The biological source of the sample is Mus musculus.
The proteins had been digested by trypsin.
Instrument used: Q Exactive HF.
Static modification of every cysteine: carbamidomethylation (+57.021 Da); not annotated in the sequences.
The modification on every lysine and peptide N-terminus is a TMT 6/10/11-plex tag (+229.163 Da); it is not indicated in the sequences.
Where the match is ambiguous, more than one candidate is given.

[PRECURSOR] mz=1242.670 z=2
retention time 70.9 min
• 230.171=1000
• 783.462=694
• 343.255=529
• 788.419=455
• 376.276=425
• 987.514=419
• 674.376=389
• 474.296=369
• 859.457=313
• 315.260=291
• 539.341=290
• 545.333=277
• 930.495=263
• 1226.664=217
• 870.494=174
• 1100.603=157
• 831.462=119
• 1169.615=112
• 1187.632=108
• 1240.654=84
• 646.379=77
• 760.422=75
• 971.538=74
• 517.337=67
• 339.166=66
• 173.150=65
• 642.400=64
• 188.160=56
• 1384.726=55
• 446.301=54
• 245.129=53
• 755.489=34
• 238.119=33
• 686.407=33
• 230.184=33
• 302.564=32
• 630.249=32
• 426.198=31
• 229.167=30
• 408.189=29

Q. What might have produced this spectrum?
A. IMAENAAGISAPSATSPFYK (firm)

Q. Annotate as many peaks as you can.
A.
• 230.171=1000 whole tag
• 783.462=694 y4
• 343.255=529 b1
• 788.419=455 b5
• 376.276=425 y1
• 987.514=419 b8
• 674.376=389 b4
• 474.296=369 b2
• 859.457=313 b6
• 315.260=291 a1
• 539.341=290 y2
• 545.333=277 b3
• 930.495=263 b7
• 1226.664=217 y9
• 870.494=174 y5
• 1100.603=157 b9
• 831.462=119 a6
• 1169.615=112 b10-H2O
• 1187.632=108 b10
• 1240.654=84 b11-H2O
• 646.379=77 a4
• 760.422=75 a5
• 971.538=74 y6
• 517.337=67 a3
• 339.166=66 unassigned
• 173.150=65 unassigned
• 642.400=64 unassigned
• 188.160=56 unassigned
• 1384.726=55 y11
• 446.301=54 a2
• 245.129=53 internal-PF
• 755.489=34 unassigned
• 238.119=33 unassigned
• 686.407=33 y3
• 230.184=33 unassigned
• 302.564=32 unassigned
• 630.249=32 unassigned
• 426.198=31 unassigned
• 229.167=30 unassigned
• 408.189=29 unassigned

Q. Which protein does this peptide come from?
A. Titin (Ttn, A2ASS6), residues 23518 to 23537.

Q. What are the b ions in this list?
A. b1, b2, b3, b4, b5, b6, b7, b8, b9 and b10.